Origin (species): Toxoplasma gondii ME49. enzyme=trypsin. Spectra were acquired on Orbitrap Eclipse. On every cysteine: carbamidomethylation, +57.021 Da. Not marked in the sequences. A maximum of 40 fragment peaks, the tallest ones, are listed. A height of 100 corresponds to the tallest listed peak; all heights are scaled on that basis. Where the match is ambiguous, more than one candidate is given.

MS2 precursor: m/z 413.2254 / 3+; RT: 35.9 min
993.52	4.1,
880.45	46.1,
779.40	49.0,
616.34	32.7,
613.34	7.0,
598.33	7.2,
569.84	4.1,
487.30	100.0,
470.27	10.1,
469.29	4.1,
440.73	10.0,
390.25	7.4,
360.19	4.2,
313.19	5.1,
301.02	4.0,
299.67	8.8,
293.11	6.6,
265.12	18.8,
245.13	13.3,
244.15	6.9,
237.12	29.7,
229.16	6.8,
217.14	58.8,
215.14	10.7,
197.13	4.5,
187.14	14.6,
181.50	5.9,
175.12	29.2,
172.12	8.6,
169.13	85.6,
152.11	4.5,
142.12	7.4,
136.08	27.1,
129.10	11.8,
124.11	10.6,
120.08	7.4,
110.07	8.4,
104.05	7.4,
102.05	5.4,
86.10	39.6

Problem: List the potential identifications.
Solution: LMLTYEPSKR
How sure: near certain, 99%

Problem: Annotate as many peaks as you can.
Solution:
| m/z | ion |
|---|---|
| 86.10 | immonium L/I |
| 102.05 | immonium E |
| 104.05 | immonium M |
| 136.08 | immonium Y |
| 175.12 | y(1)+ |
| 187.14 | internal LT-CO |
| 197.13 | internal LT-H2O |
| 215.14 | internal LT |
| 217.14 | a(2)+ |
| 237.12 | internal TY-CO |
| 244.15 | y(4)++ |
| 245.13 | b(2)+ |
| 265.12 | internal TY |
| 293.11 | internal YE |
| 299.67 | y(5)-H2O++ |
| 313.19 | internal PSK |
| 390.25 | y(3)+ |
| 440.73 | y(7)++ |
| 469.29 | y(4)-H2O+ |
| 470.27 | y(4)-NH3+ |
| 487.30 | y(4)+ |
| 598.33 | y(5)-H2O+ |
| 616.34 | y(5)+ |
| 779.40 | y(6)+ |
| 880.45 | y(7)+ |

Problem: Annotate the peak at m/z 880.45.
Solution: Identity of m/z 880.45: y(7)+ - the last 7 residues (TYEPSKR), charge 1+.

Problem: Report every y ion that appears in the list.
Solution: y1, y3, y4, y5, y6 and y7.

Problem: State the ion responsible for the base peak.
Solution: The peak at m/z 487.30 is y(4)+: the last 4 residues (PSKR), charge 1+.